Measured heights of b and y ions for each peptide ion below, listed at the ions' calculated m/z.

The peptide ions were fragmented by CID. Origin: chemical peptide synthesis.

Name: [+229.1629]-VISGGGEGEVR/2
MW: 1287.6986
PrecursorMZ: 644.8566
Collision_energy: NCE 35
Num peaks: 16
274.187 62 y2
329.239 40 b1
403.230 1 y3
442.323 27 b2
460.251 40 y4
529.355 13 b3
586.376 7 b4
700.419 7 b6
703.337 6 y7
760.358 18 y8
829.462 48 b7
847.390 38 y9
886.483 7 b8
960.474 61 y10
1015.526 100 b9
1114.594 17 b10

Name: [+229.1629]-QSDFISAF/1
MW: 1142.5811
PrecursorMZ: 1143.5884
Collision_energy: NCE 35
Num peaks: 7
445.261 12 b2
560.288 55 b3
707.356 50 b4
786.367 1 y7
820.440 79 b5
907.472 49 b6
978.509 100 b7

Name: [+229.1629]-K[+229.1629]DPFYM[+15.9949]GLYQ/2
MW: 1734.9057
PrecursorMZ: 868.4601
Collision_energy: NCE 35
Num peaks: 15
310.140 3 y2
555.323 13 b5++
587.428 10 b1
628.841 17 b6++
657.352 27 b7++
702.455 100 b2
713.894 83 b8++
790.344 3 y6
795.426 100 b9++
946.576 10 b4
1034.465 43 y8
1109.640 17 b5
1149.492 3 y9
1256.675 3 b6
1426.781 7 b8

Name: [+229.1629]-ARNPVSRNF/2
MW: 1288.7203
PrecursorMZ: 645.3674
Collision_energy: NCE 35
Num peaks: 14
301.207 2 b1
384.240 2 b5++
427.756 2 b6++
436.230 2 y3
457.308 6 b2
495.267 2 y8++
505.806 29 b7++
523.262 2 y4
562.828 16 b8++
571.351 100 b3
719.383 15 y6
767.473 3 b5
833.426 10 y7
854.505 2 b6

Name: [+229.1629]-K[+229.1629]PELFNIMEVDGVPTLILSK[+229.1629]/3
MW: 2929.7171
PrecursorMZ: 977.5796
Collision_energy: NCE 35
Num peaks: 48
345.242 1 y4++
376.276 9 y1
463.308 6 y2
500.834 4 y7++
576.392 10 y3
587.428 2 b1
594.363 2 b6++
636.392 1 y10++
650.905 6 b7++
684.481 3 b2
689.476 9 y4
716.425 7 b8++
750.448 4 y12++
780.947 20 b9++
802.560 6 y5
813.523 7 b3
815.968 2 y13++
830.481 21 b10++
872.510 6 y14++
887.994 100 b11++
903.608 9 y6
916.505 53 b12++
926.608 10 b4
929.531 9 y15++
966.039 46 b13++
1000.660 78 y7
1003.066 4 y16++
1014.566 2 b14++
1059.608 2 y17++
1065.089 3 b15++
1073.676 2 b5
1099.729 3 y8
1121.631 6 b16++
1124.129 2 y18++
1156.750 10 y9
1172.655 3 y19++
1178.174 10 b17++
1187.719 2 b6
1234.716 8 b18++
1271.777 8 y10
1278.232 7 b19++
1300.803 2 b7
1370.846 3 y11
1431.843 2 b8
1499.888 3 y12
1630.929 1 y13
1659.954 1 b10
1931.071 3 b13

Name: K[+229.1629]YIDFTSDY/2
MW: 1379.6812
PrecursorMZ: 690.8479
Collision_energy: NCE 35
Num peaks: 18
297.108 6 y2
384.140 7 y3
448.758 2 b5++
485.188 15 y4
499.281 17 b6++
521.328 6 b2
542.797 11 b7++
600.311 100 b8++
632.256 7 y5
634.413 15 b3
747.283 5 y6
749.440 10 b4
860.367 3 y7
896.508 21 b5
997.556 20 b6
1023.431 2 y8
1084.588 7 b7
1199.615 1 b8

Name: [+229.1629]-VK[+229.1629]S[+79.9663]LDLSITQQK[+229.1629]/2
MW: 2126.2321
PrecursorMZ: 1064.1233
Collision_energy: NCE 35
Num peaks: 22
329.239 2 b1
376.276 100 y1
504.334 10 y2
523.824 1 y7++
632.393 8 y3
686.497 7 b2
733.441 10 y4
748.430 1 b9++
812.460 3 b10++
846.525 5 y5
853.495 3 b3
876.489 35 b11++
900.008 2 y11++
933.557 10 y6
966.579 25 b4
1046.641 86 y7
1081.606 8 b5
1161.668 5 y8
1194.690 2 b6
1274.752 7 y9
1441.750 2 y10
1751.971 2 b11

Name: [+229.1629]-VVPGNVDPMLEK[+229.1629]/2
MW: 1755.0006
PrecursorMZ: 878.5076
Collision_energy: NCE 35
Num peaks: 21
329.239 17 b1
376.276 8 y1
428.307 34 b2
505.318 4 y2
582.381 3 b4
618.402 4 y3
664.858 6 y10++
696.424 4 b5
714.392 6 y11++
795.493 5 b6
846.496 100 y5
910.520 53 b7
961.523 7 y6
1060.591 2 y7
1138.613 1 b9
1174.634 1 y8
1231.655 3 y9
1251.697 2 b10
1328.708 54 y10
1380.740 5 b11
1427.777 8 y11

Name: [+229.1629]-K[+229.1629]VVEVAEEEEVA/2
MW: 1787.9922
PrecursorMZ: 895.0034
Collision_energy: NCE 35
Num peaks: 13
542.860 3 b6++
607.381 6 b7++
671.903 10 b8++
686.497 1 b2
736.424 14 b9++
785.565 2 b3
800.945 100 b10++
850.480 61 b11++
914.608 2 b4
1013.676 3 b5
1084.713 2 b6
1213.756 2 b7
1342.798 1 b8

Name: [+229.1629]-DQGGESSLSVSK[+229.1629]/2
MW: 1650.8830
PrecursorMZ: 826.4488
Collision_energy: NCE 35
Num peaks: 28
345.197 60 b1
376.276 25 y1
425.266 4 y6++
463.308 79 y2
468.782 6 y7++
473.256 38 b2
530.277 25 b3
533.303 12 y8++
561.814 6 y9++
562.376 48 y3
587.299 35 b4
590.325 15 y10++
649.408 67 y4
654.354 62 y11++
716.341 98 b5
762.492 100 y5
803.373 79 b6
849.524 31 y6
890.405 44 b7
936.556 81 y7
1003.489 31 b8
1065.599 15 y8
1090.521 27 b9
1122.620 19 y9
1179.642 35 y10
1189.590 17 b10
1276.622 27 b11
1307.700 46 y11

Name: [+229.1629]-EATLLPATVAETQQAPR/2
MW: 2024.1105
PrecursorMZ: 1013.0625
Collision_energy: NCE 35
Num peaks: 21
359.213 5 b1
430.250 6 b2
531.298 18 b3
644.382 40 b4
700.374 7 y6
757.466 55 b5
829.416 3 y7
854.518 1 b6
900.453 6 y8
925.556 3 b7
1100.569 3 y10
1125.672 1 b9
1171.607 3 y11
1196.709 2 b10
1268.659 100 y12
1325.751 3 b11
1381.743 17 y13
1494.828 6 y14
1595.875 4 y15
1666.912 3 y16
1753.953 1 b15

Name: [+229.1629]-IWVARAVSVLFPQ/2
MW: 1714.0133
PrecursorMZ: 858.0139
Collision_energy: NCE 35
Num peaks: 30
244.129 6 y2
343.254 12 b1
391.198 7 y3
463.792 1 b6++
504.282 2 y4
513.327 3 b7++
529.334 3 b2
544.317 1 y10++
556.843 6 b8++
593.851 1 y11++
603.350 1 y5
606.377 14 b9++
628.402 22 b3
662.919 29 b10++
690.382 1 y6
699.439 7 b4
736.453 100 b11++
784.979 74 b12++
789.451 2 y7
926.577 5 b6
1016.589 2 y9
1025.646 5 b7
1087.626 5 y10
1112.678 4 b8
1186.694 7 y11
1211.746 23 b9
1324.830 14 b10
1372.774 13 y12
1471.899 36 b11
1568.951 2 b12